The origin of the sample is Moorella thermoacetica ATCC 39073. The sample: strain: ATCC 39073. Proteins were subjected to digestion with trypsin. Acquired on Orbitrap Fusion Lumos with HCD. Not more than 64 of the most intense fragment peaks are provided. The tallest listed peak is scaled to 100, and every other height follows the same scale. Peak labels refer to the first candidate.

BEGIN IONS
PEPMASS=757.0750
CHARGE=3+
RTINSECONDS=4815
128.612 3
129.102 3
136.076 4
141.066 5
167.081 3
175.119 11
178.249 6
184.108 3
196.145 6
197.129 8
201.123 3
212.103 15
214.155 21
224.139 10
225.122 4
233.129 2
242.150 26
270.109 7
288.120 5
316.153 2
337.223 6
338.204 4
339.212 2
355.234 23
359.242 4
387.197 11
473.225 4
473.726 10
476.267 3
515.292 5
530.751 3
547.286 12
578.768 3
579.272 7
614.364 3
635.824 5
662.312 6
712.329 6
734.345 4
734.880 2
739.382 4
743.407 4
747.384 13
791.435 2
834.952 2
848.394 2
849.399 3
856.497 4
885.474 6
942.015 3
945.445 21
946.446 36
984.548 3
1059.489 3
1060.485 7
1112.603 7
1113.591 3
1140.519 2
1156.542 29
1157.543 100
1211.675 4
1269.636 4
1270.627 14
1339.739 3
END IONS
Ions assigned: 175.119: y(1) +R, 387.197: y(3) +PD, 515.292: y(4) +K, 614.364: y(5) +V, 743.407: y(6) +E, 856.497: y(7) +L, 984.548: y(8) +Q, 1112.603: y(9) +Q, 1211.675: y(10) +V, 1339.739: y(11) +Q, 791.435: y(13)^2 +LE, 834.952: y(14)^2 +S, 885.474: y(15)^2 +T, 288.120: b(3) +GTE, 942.015: b(17)^2, 141.066: b(2)-18, 270.109: b(3)-18
Rank 1: GTEVITSLEQVQQLEVKPDR (99%)
PTMs: none
Chemical formula: C97H165N27O35
Explained intensity: 15%
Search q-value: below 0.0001
Order not shown by the fragments: G1-E3, V4-I5, L8-E9, P18-D19
Probably mixed in: QLLPNPWDTAAER/2 at m/z 755.89, with 242.150: b(2), 355.234: b(3), 547.286: y(5), 662.312: y(6), 848.394: y(7), 945.445: y(8), 1059.489: y(9), 1156.542: y(10)